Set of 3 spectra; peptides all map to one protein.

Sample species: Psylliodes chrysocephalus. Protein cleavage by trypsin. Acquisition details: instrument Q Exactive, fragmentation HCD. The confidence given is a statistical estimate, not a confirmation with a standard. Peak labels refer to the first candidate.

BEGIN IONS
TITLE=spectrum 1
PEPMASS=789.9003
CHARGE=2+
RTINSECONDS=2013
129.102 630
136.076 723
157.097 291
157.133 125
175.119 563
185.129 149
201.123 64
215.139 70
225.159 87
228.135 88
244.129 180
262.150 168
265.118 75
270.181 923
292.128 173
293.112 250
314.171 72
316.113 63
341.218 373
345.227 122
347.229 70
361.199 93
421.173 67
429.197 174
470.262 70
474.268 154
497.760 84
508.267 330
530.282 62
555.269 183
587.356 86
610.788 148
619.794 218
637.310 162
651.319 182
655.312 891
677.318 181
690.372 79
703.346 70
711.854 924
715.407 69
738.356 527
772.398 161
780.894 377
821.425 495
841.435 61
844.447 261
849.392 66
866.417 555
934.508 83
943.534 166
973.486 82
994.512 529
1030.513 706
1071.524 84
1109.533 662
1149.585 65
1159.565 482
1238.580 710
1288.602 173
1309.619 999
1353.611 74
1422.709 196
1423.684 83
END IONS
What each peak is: y1 (175.12) | y2 (361.20) | y3 (508.27) | y4 (637.31) | y5 (738.36) | y6 (866.42) | y7 (994.51) | y7^2+ (497.76) | y8 (1109.53) | y8^2+ (555.27) | y9 (1238.58) | y9^2+ (619.79) | y10 (1309.62) | y10^2+ (655.31) | y11 (1422.71) | y11^2+ (711.85) | b2 (157.10) | b3 (270.18) | b4 (341.22) | b5 (470.26) | b8 (841.44) | b10 (1071.52) | y6-NH3 (849.39) | y9-H2O^2+ (610.79) | y11-NH3^2+ (703.35) | a2 (129.10) | p-H2O^2+ (780.89) | internal-IA-CO (157.13) | internal-IA (185.13) | internal-DK (244.13) | internal-IAE (314.17) | internal-AED (316.11) | internal-IAED (429.20)
First choice: GVIAEDKQTEFWR
Assignment confidence: 99%
Runners-up: nothing close

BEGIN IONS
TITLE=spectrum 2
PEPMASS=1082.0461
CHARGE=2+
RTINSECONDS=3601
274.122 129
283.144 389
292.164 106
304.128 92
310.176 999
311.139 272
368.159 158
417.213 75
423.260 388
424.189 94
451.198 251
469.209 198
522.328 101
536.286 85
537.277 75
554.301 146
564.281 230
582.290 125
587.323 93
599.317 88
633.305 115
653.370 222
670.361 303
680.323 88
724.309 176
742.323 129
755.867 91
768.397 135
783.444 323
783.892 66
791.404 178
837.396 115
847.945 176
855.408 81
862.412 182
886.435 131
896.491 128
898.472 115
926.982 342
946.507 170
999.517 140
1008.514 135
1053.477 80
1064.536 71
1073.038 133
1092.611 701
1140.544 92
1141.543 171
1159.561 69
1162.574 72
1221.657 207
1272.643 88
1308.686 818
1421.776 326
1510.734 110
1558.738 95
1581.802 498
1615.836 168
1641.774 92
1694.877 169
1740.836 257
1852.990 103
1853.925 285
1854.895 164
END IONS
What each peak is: y2 (310.18) | y3 (423.26) | y4 (522.33) | y5 (653.37) | y6 (768.40) | y7 (896.49) | y9 (1092.61) | y10 (1221.66) | y11 (1308.69) | y12 (1421.78) | y13 (1581.80) | y13^2+ (791.40) | y14 (1694.88) | y14^2+ (847.95) | y15^2+ (898.47) | y16^2+ (926.98) | y17^2+ (1008.51) | b2 (311.14) | b3 (368.16) | b4 (469.21) | b5 (582.29) | b6 (742.32) | b7 (855.41) | b13 (1510.73) | b13^2+ (755.87) | b14 (1641.77) | b15 (1740.84) | b16 (1853.93) | y2-H2O (292.16) | y17-H2O^2+ (999.52) | b4-H2O (451.20) | b5-H2O (564.28) | b6-H2O (724.31) | b7-H2O (837.40) | b9-H2O (1053.48) | b15-NH3^2+ (862.41) | a2 (283.14) | a5 (554.30) | p-H2O^2+ (1073.04) | internal-LC(+57.02) (274.12) | internal-PVKDMV (670.36)
First choice: FYGTLC(+57.02)ISEPVKDMVIYK
Assignment confidence: 99%
Runners-up: nothing close

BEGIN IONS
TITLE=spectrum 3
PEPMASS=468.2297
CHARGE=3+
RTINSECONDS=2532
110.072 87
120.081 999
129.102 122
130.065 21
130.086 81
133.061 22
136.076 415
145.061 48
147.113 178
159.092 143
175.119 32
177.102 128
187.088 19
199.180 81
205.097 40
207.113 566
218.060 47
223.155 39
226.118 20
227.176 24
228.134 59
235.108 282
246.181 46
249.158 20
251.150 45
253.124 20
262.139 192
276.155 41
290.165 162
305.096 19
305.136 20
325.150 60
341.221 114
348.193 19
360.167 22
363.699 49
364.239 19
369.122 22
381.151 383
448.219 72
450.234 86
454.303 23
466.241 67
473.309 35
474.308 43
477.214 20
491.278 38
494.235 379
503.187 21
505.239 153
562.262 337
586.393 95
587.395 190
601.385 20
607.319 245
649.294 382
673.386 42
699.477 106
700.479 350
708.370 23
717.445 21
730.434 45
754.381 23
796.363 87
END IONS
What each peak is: y1 (147.11) | y2 (262.14) | y3 (448.22) | y4 (505.24) | y4^2+ (253.12) | y5 (562.26) | y6 (649.29) | y6^2+ (325.15) | y7 (796.36) | b3 (381.15) | b4 (494.24) | b5 (607.32) | b6 (754.38) | y1-H2O (129.10) | y1-NH3 (130.09) | b4-NH3 (477.21) | a4 (466.24) | internal-SG (145.06) | internal-IL-CO (199.18) | internal-HI-CO (223.16) | internal-IL (227.18) | internal-HI (251.15) | Imm-H (110.07) | Imm-F (120.08) | Imm-W (159.09)
First choice: DQHILFSGGWDK
Assignment confidence: 99%
Runners-up: nothing close
Probable second peptide in the scan: AYILNIVK [z=2] - b2 (235.11) | y2 (246.18) | b3 (348.19) | y4 (473.31) | y5 (586.39) | y6 (699.48)

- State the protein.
  Uncharacterized protein (PSYICH_LOCUS9059, A0A9P0CU43).

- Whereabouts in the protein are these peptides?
  GVIAEDKQTEFWR (89-101), FYGTLCISEPVKDMVIYK (126-143), DQHILFSGGWDK (232-243).

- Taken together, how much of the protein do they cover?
  43/293 residues (15%).